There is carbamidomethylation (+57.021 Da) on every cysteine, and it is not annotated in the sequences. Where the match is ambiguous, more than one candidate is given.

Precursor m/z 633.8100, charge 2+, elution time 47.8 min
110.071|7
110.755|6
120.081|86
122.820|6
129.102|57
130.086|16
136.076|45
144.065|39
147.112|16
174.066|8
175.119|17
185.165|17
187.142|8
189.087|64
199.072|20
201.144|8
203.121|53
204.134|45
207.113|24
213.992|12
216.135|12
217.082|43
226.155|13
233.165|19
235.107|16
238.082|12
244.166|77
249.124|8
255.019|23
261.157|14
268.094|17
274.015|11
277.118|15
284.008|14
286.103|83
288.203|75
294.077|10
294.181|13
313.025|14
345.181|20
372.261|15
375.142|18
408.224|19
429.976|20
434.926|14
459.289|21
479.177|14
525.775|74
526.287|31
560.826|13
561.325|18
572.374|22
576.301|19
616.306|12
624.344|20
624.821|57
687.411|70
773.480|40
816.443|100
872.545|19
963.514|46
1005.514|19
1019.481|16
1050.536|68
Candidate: DTSFEDLSKPK
Reliability: fairly confident, 90%
Molecular formula: C55H87N13O21; Theoretical neutral mass: 1265.6139 Da; Share of listed intensity explained: 55%; Source protein: Ribonuclease P protein subunit p38 (RPP38, P78345); Protein's organism: Homo sapiens; Observed mass: 1265.605 Da; Residues whose order the peaks leave open: none
Identified fragments:
- 120.081: immonium F
- 129.102: y1-H2O
- 130.086: y1-NH3
- 147.112: y1
- 189.087: a2
- 199.072: b2-H2O
- 207.113: internal SF-CO
- 216.135: internal SK
- 217.082: b2
- 226.155: y2-H2O
- 235.107: internal SF
- 244.166: y2
- 249.124: internal FE-CO
- 277.118: internal FE
- 286.103: b3-H2O
- 372.261: y3
- 459.289: y4
- 479.177: internal SFED
- 525.775: y9 2+
- 572.374: y5
- 576.301: y10 2+
- 687.411: y6
- 816.443: y7
- 963.514: y8
- 1050.536: y9

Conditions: Organism: Homo sapiens. Fragmentation: HCD.